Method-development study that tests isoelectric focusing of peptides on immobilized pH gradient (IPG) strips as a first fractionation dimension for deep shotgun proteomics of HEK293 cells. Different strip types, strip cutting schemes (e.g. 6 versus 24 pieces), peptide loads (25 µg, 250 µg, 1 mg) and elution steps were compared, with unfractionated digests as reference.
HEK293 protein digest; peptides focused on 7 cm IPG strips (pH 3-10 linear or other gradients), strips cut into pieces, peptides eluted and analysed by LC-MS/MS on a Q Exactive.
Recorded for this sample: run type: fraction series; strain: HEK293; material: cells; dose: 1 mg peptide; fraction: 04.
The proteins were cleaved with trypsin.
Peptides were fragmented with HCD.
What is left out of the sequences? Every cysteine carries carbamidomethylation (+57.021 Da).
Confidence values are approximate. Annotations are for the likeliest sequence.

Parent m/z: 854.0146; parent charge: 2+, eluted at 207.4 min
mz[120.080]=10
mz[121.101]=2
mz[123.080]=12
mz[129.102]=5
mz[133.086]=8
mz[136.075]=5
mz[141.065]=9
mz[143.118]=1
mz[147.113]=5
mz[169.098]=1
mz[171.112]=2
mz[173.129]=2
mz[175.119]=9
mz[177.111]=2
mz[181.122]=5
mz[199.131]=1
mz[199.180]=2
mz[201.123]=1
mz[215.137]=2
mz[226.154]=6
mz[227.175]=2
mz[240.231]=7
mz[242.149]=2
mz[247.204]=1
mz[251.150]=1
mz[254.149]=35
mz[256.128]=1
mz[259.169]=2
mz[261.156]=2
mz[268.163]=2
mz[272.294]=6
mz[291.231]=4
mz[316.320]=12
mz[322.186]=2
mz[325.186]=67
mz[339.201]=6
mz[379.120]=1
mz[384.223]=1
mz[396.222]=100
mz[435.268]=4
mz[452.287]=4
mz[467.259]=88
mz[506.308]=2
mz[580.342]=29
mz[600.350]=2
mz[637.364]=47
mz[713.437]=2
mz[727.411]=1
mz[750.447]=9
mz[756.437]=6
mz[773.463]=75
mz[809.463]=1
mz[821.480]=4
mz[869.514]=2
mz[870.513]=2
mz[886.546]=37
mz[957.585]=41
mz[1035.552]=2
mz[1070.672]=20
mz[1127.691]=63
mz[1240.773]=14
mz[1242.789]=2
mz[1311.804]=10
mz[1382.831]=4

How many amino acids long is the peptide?
Residues: 17.

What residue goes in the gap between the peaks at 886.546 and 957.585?
The difference is 71.039, which corresponds to alanine (A), residue mass 71.037.

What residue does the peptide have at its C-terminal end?
Arginine (R).

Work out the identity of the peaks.
175.119 (y1), 322.186 (y2), 435.268 (y3), 506.308 (y4), 773.463 (y7), 886.546 (y8), 957.585 (y9), 1070.672 (y10), 1127.691 (y11), 1240.773 (y12), 1311.804 (y13), 141.065 (b1), 254.149 (b2), 325.186 (b3), 396.222 (b4), 467.259 (b5), 580.342 (b6), 637.364 (b7), 750.447 (b8), 821.480 (b9), 756.437 (y7-NH3), 869.514 (y8-NH3), 226.154 (a2), 143.118 (int(LG-CO)), 171.112 (int(LG)), 242.149 (int(ALG)), 261.156 (int(LF)), 268.163 (int(LPG)), 339.201 (int(ALPG)), 452.287 (int(PGLAL)), 120.080 (F immonium), 870.513 (y8-NH3+i)

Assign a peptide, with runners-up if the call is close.
[Carbamyl]-PLAAALGLALPGLALFR - 99%

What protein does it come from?
Antigen peptide transporter 1 (TAP1, Q03518), residues 98 to 114.

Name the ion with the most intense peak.
The ion at m/z 396.222 is b4, corresponding to the first 4 residues (PLAA), charge 1+.